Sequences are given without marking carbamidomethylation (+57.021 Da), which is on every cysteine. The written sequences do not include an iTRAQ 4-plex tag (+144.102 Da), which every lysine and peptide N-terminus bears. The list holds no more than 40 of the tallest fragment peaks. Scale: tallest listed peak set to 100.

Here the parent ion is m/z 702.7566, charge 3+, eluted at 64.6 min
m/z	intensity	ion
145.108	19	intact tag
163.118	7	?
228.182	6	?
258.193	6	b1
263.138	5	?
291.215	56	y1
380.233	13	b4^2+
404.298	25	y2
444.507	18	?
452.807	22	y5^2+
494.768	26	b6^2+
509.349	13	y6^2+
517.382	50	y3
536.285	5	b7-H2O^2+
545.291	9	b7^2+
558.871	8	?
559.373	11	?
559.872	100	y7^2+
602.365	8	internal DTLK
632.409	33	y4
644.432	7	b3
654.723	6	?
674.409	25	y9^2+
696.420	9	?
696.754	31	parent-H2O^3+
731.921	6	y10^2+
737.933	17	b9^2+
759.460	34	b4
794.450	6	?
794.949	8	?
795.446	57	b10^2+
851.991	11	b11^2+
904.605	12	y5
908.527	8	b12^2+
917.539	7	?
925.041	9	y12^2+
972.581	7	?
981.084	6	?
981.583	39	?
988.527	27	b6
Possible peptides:
1. LNKDNDTLKDLLK, 0.99
Mods: only the fixed ones
Chemical formula: C82[13C]12H164N22[15N]4O27
Theoretical neutral mass: 2105.2543 Da
Precursor error: -3.0 ppm
Cleavages seen: 10 of 12
Source protein: Golgi reassembly-stacking protein 2 (GORASP2, Q9H8Y8)
Organism: Homo sapiens
Measured neutral mass: 2105.248 Da
Order not shown by the fragments: N2-K3, N5-D6

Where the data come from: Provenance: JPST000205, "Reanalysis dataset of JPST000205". Taxonomy: Homo sapiens. Conditions of this sample: strain: HCT116; material: cells; health: colorectal cancer; itraq mix: metastatic clone (116, 117) vs non-metastatic parent clone (114, 115). Proteins were proteolysed with trypsin. The instrument used was LTQ Orbitrap Velos.